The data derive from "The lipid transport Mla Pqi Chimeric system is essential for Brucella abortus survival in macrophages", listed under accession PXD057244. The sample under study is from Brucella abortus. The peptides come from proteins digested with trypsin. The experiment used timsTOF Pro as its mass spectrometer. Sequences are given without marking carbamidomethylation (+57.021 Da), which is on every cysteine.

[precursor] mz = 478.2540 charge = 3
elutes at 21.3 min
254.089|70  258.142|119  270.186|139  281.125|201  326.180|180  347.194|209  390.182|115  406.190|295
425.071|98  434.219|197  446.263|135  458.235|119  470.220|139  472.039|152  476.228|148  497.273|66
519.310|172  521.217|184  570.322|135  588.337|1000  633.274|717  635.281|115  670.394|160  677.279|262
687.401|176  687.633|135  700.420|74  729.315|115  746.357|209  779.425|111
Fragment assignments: 347.19 (y3), 446.26 (y4), 588.34 (y6), 687.40 (y7), 390.18 (b3), 633.27 (b5), 746.36 (b6), 258.14 (y2-H2O), 570.32 (y6-H2O)
Candidate: M(ox)NKNELVAAVAEK (0.99)
Chemical formula: C60H105N17O21S; Precursor error: +0.7 ppm; Explained intensity: 47%; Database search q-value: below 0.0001; Protein match: DNA-binding protein HU (BruAb1_1111, Q57D32); Measured neutral mass: 1431.740 Da